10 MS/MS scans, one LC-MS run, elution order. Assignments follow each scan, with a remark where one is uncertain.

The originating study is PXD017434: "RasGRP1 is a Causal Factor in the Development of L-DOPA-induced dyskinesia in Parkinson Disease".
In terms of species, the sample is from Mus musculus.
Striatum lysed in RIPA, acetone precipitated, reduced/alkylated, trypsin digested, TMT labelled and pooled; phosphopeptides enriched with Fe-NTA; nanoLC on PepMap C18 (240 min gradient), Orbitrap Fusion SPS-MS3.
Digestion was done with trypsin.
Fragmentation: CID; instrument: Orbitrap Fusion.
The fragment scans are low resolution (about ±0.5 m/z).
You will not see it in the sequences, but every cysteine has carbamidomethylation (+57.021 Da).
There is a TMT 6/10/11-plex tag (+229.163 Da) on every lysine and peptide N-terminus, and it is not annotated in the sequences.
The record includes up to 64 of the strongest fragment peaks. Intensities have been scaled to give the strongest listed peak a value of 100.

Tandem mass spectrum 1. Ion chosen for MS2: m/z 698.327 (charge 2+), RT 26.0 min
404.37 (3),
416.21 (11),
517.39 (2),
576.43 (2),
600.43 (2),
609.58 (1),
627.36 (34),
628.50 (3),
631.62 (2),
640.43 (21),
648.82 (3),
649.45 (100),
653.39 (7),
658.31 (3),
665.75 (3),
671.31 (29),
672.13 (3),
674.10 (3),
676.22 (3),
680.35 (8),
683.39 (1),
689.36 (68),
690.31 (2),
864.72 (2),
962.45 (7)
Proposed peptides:
* SSPGS(ph)PGTPGSR [75%]
Measured neutral mass: 1394.639 Da
Peak annotations: 404.37 [b2], 416.21 [y4], 517.39 [y5], 627.36 [b5-H3PO4], 628.50 [b5-H3PO4 isotope], 649.45 [precursor-H3PO4^2+], 653.39 [y7-H2O], 671.31 [y7], 672.13 [y7 isotope], 689.36 [precursor-H2O^2+], 962.45 [b8-H2O]

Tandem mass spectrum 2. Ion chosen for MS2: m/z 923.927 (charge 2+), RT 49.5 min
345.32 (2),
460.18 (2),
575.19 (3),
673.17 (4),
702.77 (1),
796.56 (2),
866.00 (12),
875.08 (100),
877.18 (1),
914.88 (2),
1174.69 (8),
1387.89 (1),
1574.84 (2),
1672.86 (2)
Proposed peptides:
* DDLKEDSS(ph)EDR [45%]
* DDLKEDS(ph)SEDR [40%]
The peaks do not settle the modification site.
Measured neutral mass: 1845.839 Da
Peak annotations (best match): 345.32 [b1], 575.19 [y5-H3PO4], 673.17 [y5], 875.08 [precursor-H3PO4^2+], 1174.69 [b6], 1574.84 [b10-H3PO4], 1672.86 [b10]

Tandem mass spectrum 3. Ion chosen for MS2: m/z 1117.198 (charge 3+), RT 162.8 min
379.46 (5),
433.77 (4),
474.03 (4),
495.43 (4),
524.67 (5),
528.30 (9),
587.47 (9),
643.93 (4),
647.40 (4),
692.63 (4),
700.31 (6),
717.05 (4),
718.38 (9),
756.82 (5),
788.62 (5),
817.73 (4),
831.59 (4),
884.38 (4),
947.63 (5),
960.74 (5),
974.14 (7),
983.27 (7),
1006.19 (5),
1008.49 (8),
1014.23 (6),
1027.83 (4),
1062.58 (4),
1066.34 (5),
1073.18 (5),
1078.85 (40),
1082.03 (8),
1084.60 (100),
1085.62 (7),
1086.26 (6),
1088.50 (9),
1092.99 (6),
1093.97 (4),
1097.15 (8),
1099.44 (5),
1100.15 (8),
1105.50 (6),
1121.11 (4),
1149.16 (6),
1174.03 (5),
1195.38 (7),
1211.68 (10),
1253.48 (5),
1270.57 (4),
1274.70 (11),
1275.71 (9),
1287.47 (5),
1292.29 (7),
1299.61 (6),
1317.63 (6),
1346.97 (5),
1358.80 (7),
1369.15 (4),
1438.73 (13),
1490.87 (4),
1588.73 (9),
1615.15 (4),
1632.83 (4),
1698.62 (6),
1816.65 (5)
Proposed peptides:
* AVQHLQTISNLSENQAS(ph)EEEDELGELR with an M+1 precursor [60%]
Measured neutral mass: 3348.572 Da (M+1 peak)
Peak annotations: 528.30 [b3], 587.47 [y5], 647.40 [b4-H2O], 718.38 [b11^2+], 831.59 [y7], 1082.03 [b18-H3PO4^2+], 1084.60 [precursor-H3PO4^3+], 1287.47 [y11-H3PO4], 1358.80 [y12-H3PO4], 1698.62 [y14], 1816.65 [y16-H3PO4]

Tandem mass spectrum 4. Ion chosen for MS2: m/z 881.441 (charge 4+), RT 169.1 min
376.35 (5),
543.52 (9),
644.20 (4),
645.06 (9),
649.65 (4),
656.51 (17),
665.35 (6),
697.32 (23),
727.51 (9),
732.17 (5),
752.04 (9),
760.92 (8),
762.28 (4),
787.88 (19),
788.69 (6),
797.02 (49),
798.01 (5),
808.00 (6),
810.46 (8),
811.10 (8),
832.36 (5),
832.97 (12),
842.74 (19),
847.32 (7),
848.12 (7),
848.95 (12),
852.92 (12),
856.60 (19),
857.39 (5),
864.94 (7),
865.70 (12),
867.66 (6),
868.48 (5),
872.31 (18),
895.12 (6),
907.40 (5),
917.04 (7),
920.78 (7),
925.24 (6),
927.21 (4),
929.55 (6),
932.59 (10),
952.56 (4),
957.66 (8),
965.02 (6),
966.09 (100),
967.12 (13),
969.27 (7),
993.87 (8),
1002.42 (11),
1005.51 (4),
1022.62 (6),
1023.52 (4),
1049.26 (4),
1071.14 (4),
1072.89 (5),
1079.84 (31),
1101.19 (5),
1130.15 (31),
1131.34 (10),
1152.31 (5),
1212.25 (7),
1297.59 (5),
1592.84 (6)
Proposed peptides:
* SLLLADSN(deam)GYTNLPDVVQPSHSPTENS(ph)K [80%]
* SLLLADSNGYTN(deam)LPDVVQPSHSPTENS(ph)K [5%]
Measured neutral mass: 3521.735 Da
Peak annotations (best match): 376.35 [y1], 543.52 [b3 or y2], 656.51 [b4], 697.32 [y10^2+], 727.51 [b5], 797.02 [b13^2+], 810.46 [y12^2+], 832.97 [y21-H3PO4^3+], 842.74 [b6], 865.70 [y21^3+], 917.04 [y15-H3PO4^2+], 929.55 [b7], 952.56 [b16^2+], 966.09 [y15^2+], 1002.42 [b17^2+], 1022.62 [y16^2+], 1079.84 [y17^2+], 1130.15 [y18^2+], 1592.84 [b13]

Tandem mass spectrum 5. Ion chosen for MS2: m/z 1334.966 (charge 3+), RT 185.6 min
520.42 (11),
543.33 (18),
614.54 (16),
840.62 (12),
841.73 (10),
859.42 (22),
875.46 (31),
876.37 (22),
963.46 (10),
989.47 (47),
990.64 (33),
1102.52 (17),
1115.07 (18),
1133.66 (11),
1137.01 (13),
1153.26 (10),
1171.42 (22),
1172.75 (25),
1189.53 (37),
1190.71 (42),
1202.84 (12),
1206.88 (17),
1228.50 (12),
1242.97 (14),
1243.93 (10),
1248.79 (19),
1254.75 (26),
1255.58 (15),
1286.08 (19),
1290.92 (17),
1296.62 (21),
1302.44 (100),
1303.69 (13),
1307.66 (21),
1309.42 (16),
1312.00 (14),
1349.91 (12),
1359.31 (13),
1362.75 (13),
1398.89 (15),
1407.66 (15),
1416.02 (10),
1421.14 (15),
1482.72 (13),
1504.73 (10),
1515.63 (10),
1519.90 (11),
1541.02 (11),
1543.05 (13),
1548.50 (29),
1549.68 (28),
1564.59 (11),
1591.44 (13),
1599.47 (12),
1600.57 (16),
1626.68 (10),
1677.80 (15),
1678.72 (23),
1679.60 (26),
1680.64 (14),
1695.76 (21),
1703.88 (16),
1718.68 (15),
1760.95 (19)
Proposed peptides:
* AELAPETTET(ph)PVET(ph)PETVQATDLSLNPEEGSK with an M+1 precursor [50%]
* AELAPETTET(ph)PVETPET(ph)VQATDLSLNPEEGSK with an M+1 precursor [15%]
* AELAPETTETPVET(ph)PET(ph)VQATDLSLNPEEGSK with an M+1 precursor [10%]
* AELAPETT(ph)ETPVET(ph)PETVQATDLSLNPEEGSK with an M+1 precursor [5%]
The peaks do not settle the modification site.
Measured neutral mass: 4001.876 Da (M+1 peak)
Peak annotations (best match): 520.42 [y3], 543.33 [b3], 859.42 [y14^2+], 875.46 [y6], 876.37 [y6 isotope], 989.47 [y7], 990.64 [y7 isotope], 1102.52 [y8], 1171.42 [b9 or y9-H2O], 1189.53 [y9], 1206.88 [b19^2+], 1242.97 [b20^2+], 1416.02 [y23^2+], 1548.50 [b12], 1549.68 [b12 isotope], 1564.59 [b26^2+], 1677.80 [b13]

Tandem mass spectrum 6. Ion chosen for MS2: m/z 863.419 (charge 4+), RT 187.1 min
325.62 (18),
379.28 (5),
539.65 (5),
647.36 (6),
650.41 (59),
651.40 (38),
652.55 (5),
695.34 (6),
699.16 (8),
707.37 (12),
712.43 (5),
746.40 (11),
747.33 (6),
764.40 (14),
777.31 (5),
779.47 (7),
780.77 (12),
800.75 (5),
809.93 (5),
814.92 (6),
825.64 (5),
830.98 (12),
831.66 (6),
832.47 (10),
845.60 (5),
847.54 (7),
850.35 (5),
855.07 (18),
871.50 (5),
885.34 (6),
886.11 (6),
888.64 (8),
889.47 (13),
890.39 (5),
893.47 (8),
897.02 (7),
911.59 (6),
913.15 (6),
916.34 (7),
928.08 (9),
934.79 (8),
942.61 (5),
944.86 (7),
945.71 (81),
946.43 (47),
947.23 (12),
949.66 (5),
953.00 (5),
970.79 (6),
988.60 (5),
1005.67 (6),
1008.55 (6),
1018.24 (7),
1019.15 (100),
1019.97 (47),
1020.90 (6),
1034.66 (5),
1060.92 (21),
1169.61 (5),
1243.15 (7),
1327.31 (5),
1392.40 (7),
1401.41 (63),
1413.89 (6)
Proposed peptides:
* KTS(ph)FDQDSDVDIFPSDFTSEPPALPR with an M+1 precursor [30%]
* KTSFDQDS(ph)DVDIFPSDFTSEPPALPR with an M+1 precursor [15%]
* KT(ph)SFDQDSDVDIFPSDFTSEPPALPR with an M+1 precursor [15%]
* KT(ph)SFDQ(deam)DSDVDIFPSDFTSEPPALPR [5%]
Measured neutral mass: 3449.647 Da (M+1 peak)
Peak annotations (best match): 325.62 [y6^2+], 379.28 [b3-H3PO4^2+], 650.41 [y6], 699.16 [y13-NH3^2+], 707.37 [y13^2+], 779.47 [y7], 780.77 [y14^2+], 945.71 [b12^2+], 1019.15 [b13^2+], 1413.89 [y13]

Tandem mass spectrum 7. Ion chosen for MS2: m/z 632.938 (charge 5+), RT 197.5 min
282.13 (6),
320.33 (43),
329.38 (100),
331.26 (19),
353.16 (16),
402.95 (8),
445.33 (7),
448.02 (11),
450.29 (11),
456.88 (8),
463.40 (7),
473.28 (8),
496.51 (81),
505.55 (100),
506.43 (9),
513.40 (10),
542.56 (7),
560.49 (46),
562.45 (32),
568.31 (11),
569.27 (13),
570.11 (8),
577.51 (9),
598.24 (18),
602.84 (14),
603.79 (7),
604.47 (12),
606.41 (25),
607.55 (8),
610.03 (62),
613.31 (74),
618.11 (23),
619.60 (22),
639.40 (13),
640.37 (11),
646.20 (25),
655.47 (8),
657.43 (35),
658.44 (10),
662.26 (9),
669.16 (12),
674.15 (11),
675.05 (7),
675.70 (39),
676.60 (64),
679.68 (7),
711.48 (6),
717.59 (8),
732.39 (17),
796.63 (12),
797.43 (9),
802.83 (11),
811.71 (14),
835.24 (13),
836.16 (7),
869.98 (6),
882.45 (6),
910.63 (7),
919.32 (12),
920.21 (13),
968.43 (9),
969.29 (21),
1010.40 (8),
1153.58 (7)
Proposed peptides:
* VASS(ph)VEQLNIIEDEVSQPLAAPPSK with an M+1 precursor [50%]
* VAS(ph)SVEQLNIIEDEVSQPLAAPPSK with an M+1 precursor [50%]
The peaks do not settle the modification site.
Measured neutral mass: 3159.654 Da (M+1 peak)
Peak annotations (best match): 329.38 [b1], 445.33 [y2-H2O], 456.88 [y7^2+ or b7-H3PO4^2+], 463.40 [y2], 505.55 [y8^2+], 542.56 [y3-H2O], 560.49 [y3], 562.45 [b8^2+], 613.31 [precursor-H3PO4^5+], 655.47 [b5-H3PO4], 657.43 [y4], 658.44 [y4 isotope], 711.48 [y5-NH3], 869.98 [b14-H3PO4^2+], 882.45 [b6], 919.32 [b14^2+]

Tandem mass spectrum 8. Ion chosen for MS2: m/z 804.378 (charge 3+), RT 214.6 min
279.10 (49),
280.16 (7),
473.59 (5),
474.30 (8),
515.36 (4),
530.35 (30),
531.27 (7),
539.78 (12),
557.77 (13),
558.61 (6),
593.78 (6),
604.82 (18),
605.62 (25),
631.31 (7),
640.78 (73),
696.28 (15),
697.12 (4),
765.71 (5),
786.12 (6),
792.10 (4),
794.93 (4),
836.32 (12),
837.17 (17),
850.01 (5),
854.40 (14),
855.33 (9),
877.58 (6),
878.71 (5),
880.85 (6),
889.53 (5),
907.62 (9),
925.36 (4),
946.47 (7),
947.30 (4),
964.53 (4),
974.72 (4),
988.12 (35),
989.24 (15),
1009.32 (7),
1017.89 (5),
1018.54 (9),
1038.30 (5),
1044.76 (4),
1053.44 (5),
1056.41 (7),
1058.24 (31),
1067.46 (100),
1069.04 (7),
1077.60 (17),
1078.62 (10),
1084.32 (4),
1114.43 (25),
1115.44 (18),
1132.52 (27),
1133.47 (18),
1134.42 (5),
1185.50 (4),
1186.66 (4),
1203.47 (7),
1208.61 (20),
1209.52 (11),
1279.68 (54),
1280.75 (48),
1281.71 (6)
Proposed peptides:
* LGDFGSASIMAPANS(ph)FVGTPY [85%]
* LGDFGSASIMAPANSFVGT(ph)PY [5%]
The peaks do not settle the modification site.
Chemical formula: C103[13C]4H161N23[15N]O35PS; Calculated mass: 2410.1119 Da; Intensity explained: 64%; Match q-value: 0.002; Measured neutral mass: 2410.112 Da
Peak annotations (best match): 279.10 [y2], 515.36 [b3], 604.82 [b10^2+], 631.31 [b11-H2O^2+], 640.78 [b11^2+], 877.58 [b7], 889.53 [b16-H3PO4^2+], 964.53 [b8], 988.12 [b17^2+], 1058.24 [b19-H2O^2+], 1067.46 [b19^2+], 1077.60 [b9], 1078.62 [b9 isotope], 1114.43 [y10-H2O], 1115.44 [y10-H2O isotope], 1132.52 [y10], 1133.47 [y10 isotope], 1185.50 [y11-H2O], 1186.66 [y11-H2O isotope], 1203.47 [y11], 1208.61 [b10], 1209.52 [b10 isotope], 1279.68 [b11], 1280.75 [b11 isotope]

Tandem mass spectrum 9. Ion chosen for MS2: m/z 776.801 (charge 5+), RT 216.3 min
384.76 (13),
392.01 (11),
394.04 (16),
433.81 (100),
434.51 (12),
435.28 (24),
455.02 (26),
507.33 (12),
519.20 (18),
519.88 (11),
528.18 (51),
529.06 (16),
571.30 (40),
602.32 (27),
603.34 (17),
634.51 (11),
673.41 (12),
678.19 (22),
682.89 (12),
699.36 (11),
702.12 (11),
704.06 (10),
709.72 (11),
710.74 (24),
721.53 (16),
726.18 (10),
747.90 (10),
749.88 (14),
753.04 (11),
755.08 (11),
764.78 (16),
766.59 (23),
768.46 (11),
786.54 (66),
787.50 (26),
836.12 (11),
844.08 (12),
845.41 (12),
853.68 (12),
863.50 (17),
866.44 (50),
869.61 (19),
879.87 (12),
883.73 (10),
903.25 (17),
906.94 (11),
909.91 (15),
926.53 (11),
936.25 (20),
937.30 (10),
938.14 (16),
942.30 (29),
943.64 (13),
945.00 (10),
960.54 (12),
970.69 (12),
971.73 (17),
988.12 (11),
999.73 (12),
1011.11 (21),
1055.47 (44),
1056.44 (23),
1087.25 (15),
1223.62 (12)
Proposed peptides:
* ILDPNSGEPAPVLSSPTPTDLSTFLSFPS(ph)PEK with an M+1 precursor [80%]
Measured neutral mass: 3878.969 Da (M+1 peak)
Peak annotations: 433.81 [y5^2+], 507.33 [y6^2+], 528.18 [b8^2+], 571.30 [b3], 602.32 [y3], 768.46 [y5-H3PO4], 866.44 [y5], 926.53 [b7], 988.12 [y15^2+], 1055.47 [b8], 1056.44 [b8 isotope], 1087.25 [y17^2+], 1223.62 [b10]

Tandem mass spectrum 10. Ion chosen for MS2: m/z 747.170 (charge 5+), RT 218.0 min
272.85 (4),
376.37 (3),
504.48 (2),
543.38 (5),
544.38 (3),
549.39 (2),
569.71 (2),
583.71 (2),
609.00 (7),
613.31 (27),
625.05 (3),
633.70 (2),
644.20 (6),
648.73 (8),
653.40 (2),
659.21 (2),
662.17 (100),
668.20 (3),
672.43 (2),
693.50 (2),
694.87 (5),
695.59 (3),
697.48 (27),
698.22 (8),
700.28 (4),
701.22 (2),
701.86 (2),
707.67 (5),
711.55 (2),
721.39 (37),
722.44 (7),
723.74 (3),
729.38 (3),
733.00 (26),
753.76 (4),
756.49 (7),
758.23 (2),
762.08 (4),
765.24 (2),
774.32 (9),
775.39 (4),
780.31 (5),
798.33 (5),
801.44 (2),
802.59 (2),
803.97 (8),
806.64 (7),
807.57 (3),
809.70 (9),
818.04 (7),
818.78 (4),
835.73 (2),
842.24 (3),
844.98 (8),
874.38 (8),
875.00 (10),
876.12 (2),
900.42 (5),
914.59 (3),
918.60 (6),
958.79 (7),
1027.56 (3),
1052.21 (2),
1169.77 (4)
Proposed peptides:
* GAS(ph)PVPESSLTADLLSVDAFAAPSPASTAS(ph)PAK with an M+1 precursor [65%]
* GASPVPES(ph)SLTADLLSVDAFAAPSPASTAS(ph)PAK with an M+1 precursor [5%]
* GASPVPESS(ph)LTADLLSVDAFAAPSPASTAS(ph)PAK with an M+1 precursor [5%]
The peaks do not settle the modification site.
Measured neutral mass: 3730.814 Da (M+1 peak)
Peak annotations (best match): 376.37 [y1], 613.31 [y4-H3PO4 or y10^2+], 662.17 [y11^2+], 697.48 [y12^2+], 721.39 [b5], 722.44 [b5 isotope], 733.00 [y13^2+]